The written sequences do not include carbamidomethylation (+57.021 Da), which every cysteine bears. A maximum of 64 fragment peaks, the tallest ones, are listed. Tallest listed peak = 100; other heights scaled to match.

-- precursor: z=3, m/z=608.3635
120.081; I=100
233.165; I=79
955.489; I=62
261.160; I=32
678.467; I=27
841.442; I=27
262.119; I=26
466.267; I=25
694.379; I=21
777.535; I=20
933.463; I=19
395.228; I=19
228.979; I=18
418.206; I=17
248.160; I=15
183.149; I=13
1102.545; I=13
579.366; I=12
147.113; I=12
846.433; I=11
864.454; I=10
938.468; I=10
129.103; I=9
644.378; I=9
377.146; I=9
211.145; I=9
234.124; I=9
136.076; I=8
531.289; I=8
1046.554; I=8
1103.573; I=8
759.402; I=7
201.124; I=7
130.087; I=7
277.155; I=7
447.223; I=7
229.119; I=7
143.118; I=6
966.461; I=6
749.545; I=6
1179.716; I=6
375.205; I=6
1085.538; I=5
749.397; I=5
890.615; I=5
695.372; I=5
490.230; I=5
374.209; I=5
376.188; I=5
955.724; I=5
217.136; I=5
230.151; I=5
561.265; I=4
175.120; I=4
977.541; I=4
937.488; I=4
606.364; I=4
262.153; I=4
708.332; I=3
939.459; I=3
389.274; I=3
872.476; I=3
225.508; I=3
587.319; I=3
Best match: LRPLVVVLSSDLLGGER [99%]
Elemental formula: C81H143N23O24
Monoisotopic mass: 1822.0676 Da
Order not fixed by the main ion series: L1-V6, G14-E16
Marked peaks: 175.12: y1+; 389.27: b7++; 418.21: y4+; 531.29: y5+; 644.38: y6+; 678.47: b6+; 749.55: a7+; 759.40: y7+; 777.54: b7+; 846.43: y8+; 890.62: b8+; 933.46: y9+; 1046.55: y10+; 1179.72: b11+

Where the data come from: Sample conditions: organism: Metallosphaera javensis; material: whole cells; treatment: none (host monoculture). Digestion protease: trypsin. MS/MS on Orbitrap Exploris 480, fragmentation by HCD.